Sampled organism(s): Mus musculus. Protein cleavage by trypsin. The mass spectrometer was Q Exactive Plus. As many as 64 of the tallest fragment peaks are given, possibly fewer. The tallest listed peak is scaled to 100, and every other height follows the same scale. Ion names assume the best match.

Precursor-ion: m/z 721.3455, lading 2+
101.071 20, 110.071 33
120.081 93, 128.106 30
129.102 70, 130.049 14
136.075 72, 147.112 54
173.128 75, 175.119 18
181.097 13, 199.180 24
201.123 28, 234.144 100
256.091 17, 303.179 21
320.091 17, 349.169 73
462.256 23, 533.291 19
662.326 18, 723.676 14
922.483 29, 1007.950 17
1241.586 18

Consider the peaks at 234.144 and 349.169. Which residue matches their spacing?
The separation is 115.025, consistent with asparagine (N) with deamidation at residue mass 115.027.

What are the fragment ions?
147.112: y1, 234.144: y2, 349.169: y3, 462.256: y4, 533.291: y5, 662.326: y6, 922.483: y8, 1241.586: y11, 201.123: b2, 129.102: y1-H2O, 173.128: a2, 320.091: DGM[Oxidation] internal, 120.081: Imm-F

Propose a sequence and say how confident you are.
VTDGM[Oxidation]FLEALN[Deamidated]SK (prob. 99%)

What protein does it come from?
Unconventional myosin-Id (Myo1d, Q5SYD0), residues 466 to 478.